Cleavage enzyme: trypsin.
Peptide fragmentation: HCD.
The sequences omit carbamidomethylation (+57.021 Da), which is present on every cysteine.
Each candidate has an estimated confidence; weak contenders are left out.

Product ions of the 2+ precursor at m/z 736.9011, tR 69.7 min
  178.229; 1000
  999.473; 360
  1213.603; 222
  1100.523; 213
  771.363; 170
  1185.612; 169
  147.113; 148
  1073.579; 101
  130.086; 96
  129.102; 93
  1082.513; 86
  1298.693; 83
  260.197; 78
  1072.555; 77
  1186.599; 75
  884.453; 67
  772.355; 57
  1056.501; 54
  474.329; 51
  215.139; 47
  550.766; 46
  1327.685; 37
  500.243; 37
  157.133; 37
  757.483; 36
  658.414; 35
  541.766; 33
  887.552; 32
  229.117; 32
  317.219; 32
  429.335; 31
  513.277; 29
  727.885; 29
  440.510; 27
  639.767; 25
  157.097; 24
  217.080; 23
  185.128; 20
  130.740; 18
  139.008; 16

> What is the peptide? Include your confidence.
AIRGDEELDTLIK
Reliability: 0.99

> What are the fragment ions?
999.473,b9
1213.603,b11
1100.523,b10
771.363,b7
1185.612,a11
147.113,y1
130.086,y1-NH3
129.102,y1-H2O
1082.513,b10-H2O
260.197,y2
884.453,b8
474.329,y4
215.139,internal TL
550.766,b10(2+)
500.243,b9(2+)
157.133,a2
229.117,internal LD
513.277,b5
217.080,internal DT
185.128,b2